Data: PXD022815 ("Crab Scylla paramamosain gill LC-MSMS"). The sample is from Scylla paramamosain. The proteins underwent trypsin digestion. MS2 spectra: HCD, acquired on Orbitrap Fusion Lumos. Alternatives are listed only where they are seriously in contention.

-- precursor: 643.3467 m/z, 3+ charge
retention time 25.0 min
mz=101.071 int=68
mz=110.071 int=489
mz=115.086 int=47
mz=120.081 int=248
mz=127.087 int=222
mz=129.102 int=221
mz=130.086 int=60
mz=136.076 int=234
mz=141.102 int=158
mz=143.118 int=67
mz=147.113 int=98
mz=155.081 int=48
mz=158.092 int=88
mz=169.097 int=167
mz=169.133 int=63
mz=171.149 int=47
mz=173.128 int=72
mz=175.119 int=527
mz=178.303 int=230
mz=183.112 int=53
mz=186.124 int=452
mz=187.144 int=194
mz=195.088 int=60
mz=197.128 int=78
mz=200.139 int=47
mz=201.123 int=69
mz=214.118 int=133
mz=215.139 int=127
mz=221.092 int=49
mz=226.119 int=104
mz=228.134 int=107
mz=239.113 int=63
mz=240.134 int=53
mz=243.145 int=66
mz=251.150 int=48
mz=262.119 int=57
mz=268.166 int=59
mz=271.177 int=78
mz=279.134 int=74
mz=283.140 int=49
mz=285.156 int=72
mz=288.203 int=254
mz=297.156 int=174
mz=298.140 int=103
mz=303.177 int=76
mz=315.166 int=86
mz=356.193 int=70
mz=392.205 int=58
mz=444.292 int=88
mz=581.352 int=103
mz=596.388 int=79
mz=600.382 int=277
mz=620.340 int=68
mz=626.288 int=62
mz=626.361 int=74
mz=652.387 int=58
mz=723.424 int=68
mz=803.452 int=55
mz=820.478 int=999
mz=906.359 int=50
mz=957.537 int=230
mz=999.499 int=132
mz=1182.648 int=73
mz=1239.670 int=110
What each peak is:
101.071 Imm-Q
110.071 Imm-H
120.081 Imm-F
127.087 int(GP-CO)
141.102 int(PA-CO)
155.081 int(GP)
158.092 y1-NH3
169.097 int(PA)
173.128 int(VT-CO)
175.119 y1
183.112 int(VT-H2O)
186.124 a2
187.144 int(TI-CO)
195.088 int(HG)
197.128 int(TI-H2O)
200.139 int(IN-CO)
201.123 int(VT)
214.118 b2
215.139 int(TI)
226.119 int(PQ)
228.134 int(IN)
240.134 int(PAA)
262.119 int(NF)
271.177 y2-NH3
283.140 int(GPQ)
288.203 y2
297.156 b3-H2O
298.140 b3-NH3
315.166 b3
444.292 y4
581.352 y5
620.340 y12 2+
652.387 y6
723.424 y7
803.452 y8-NH3
820.478 y8
957.537 y9
1182.648 y11
1239.670 y12
Top hit: NVTINFGPQHPAAHGVLR
ID confidence: 0.99
Mods: none | Elemental formula: C86H134N28O23 | Monoisotopic mass: 1927.0177 Da | Error: +0.3 ppm | Matched intensity: 72% | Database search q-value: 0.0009 | Source protein: Complex I-49kD (O3P69_011595, A0AAW0T8G9) | Residues: 85-102 | Protein's organism: Scylla paramamosain | Order not shown by the fragments: N1-V2, I4-F6, P8-Q9, G15-V16